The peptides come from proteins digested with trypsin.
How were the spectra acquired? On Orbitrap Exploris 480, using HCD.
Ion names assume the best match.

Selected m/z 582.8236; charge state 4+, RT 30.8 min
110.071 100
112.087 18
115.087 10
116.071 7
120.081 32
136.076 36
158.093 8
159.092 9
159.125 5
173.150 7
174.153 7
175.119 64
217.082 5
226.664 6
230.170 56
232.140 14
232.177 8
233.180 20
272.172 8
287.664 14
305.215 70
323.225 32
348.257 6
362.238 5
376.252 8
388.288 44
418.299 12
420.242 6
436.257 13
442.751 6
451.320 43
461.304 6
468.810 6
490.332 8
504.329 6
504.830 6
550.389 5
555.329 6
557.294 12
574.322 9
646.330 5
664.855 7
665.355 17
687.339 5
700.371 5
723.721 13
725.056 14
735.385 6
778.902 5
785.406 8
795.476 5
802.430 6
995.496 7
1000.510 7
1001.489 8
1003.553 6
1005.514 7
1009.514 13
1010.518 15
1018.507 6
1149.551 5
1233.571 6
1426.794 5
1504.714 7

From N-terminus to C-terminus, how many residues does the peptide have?
The peptide has 15 residues.

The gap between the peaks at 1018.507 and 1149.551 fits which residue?
Observed 131.044, residue mass 131.040, matched to methionine (M).

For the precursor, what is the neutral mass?
2327.265 Da, obtained as 4 × (m/z − 1.00728).

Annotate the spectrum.
175.119 = y1 | 232.140 = y2 | 574.322 = y4 | 287.664 = y4²⁺ | 802.430 = y6 | 1018.507 = y8 | 1149.551 = y9 | 376.252 = b1 | 468.810 = b3²⁺ | 504.329 = b4²⁺ | 158.093 = y1-NH3 | 557.294 = y4-NH3 | 785.406 = y6-NH3 | 1001.489 = y8-NH3 | 1233.571 = y10-NH3 | 348.257 = a1 | 112.087 = immonium R-NH3 | 159.092 = immonium W | 305.215 = intact tag | 504.830 = b4²⁺ isotope

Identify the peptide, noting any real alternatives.
(tmtpro)-AK(tmtpro)QAATMSEVEWRGR
Confidence: very high
Other possibilities: none close

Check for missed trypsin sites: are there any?
2, C-terminal to K2 and R13.